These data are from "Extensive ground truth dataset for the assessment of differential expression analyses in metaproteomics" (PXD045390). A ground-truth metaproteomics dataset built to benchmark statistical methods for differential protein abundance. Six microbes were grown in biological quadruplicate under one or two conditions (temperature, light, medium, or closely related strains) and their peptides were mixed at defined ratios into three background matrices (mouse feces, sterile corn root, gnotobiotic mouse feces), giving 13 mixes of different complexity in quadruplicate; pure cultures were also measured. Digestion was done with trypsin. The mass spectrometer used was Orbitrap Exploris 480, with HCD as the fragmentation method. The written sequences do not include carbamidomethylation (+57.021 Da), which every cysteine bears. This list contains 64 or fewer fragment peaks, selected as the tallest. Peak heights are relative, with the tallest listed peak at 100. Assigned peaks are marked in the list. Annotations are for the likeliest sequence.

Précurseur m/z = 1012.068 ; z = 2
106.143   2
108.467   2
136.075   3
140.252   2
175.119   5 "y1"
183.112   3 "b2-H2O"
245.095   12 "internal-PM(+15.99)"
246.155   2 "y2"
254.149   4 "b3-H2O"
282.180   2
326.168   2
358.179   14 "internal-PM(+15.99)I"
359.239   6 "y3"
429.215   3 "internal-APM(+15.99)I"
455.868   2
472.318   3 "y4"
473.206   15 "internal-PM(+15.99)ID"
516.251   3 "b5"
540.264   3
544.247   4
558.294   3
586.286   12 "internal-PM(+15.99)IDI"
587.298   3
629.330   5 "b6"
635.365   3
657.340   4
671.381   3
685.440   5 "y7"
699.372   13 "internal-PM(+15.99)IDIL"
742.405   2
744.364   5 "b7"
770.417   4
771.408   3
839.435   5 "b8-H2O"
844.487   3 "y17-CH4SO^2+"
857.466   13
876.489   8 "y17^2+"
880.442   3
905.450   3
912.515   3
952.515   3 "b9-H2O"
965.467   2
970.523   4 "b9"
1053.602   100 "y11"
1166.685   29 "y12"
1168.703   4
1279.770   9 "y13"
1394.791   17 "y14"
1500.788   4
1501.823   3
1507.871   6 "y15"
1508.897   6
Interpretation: VTAPM(+15.99)IDILPVGDAAAIIAR, 99%
Mods: oxidation on M5; Elemental formula: C90H155N23O27S; Monoisotopic mass: 2022.1183 Da; Explained intensity: 77%; Bonds covered: 11 of 19; Measured neutral mass: 2022.121 Da; Order not fixed by the main ion series: V1-A3, P4-M5, P10-D13